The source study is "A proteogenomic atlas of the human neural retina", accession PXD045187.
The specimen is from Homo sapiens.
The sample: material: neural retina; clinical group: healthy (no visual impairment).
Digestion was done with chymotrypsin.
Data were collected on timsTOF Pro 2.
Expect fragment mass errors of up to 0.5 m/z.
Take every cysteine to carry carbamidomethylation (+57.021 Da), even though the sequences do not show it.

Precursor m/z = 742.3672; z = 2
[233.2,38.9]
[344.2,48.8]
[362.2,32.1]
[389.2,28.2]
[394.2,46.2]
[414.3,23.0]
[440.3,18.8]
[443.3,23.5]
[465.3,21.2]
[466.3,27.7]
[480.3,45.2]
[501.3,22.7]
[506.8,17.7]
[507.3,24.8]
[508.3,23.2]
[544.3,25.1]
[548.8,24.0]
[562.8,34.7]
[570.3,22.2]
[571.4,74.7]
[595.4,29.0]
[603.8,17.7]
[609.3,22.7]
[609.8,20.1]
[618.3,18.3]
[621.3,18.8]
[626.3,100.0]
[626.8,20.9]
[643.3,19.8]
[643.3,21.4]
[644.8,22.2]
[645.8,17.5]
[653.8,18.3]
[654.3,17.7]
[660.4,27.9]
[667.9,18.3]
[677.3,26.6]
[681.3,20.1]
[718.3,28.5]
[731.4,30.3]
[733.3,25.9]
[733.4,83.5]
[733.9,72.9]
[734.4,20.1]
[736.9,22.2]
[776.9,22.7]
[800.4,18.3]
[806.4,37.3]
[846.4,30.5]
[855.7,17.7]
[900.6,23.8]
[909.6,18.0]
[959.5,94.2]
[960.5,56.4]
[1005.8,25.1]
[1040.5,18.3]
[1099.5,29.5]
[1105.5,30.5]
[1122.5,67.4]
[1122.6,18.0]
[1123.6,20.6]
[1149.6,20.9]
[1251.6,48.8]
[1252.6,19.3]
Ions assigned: 626.3 = b10²⁺, 959.5 = b8, 733.4 = parent-H2O²⁺, 571.4 = b5, 1122.5 = b9, 960.5 = b8 iso1, 344.2 = y3-H2O, 1251.6 = b10, 480.3 = b8²⁺, 233.2 = y2, 362.2 = y3, 846.4 = b7, 1105.5 = b9-NH3, 731.4 = b6, 507.3 = y4-H2O, 1252.6 = b10 iso1, 440.3 = b4-H2O, 621.3 = y5-NH3
Leading candidate: KLDTLCDLYETL
Probability: 99%
Calculated monoisotopic mass: 1482.7276 Da
Bonds covered: 6 of 11
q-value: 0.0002
Precursor neutral mass: 1482.720 Da